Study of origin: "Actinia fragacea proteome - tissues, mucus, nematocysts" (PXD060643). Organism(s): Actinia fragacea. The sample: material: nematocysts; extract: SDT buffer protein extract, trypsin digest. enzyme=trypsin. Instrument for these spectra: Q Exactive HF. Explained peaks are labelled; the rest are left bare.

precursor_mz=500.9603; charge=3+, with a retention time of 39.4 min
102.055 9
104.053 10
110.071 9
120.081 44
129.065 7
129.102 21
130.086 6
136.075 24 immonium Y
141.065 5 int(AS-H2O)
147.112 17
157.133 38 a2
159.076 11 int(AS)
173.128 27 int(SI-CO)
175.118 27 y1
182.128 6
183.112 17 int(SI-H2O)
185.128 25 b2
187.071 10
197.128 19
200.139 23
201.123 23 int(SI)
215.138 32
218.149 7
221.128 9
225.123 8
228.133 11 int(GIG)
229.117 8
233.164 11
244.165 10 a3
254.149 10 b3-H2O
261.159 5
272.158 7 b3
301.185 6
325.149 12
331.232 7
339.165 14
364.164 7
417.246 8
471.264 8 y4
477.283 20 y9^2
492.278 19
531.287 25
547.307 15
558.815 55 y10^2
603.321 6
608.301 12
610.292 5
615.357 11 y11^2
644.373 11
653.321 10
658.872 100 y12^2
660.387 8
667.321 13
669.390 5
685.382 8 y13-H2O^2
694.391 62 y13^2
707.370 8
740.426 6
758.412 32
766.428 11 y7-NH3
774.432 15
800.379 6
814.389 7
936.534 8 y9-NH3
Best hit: IASIYGIGVRPQAR [99%]
Modified residues: none
Elemental formula: C67H113N21O18
Theoretical neutral mass: 1499.8572 Da
Precursor mass error: +1.2 ppm
Intensity explained: 50%
Bond coverage: 7 of 13
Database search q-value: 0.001
From protein: Collagen alpha-6(VI) chain-like (LOC116306990, A0A6P8J0L1)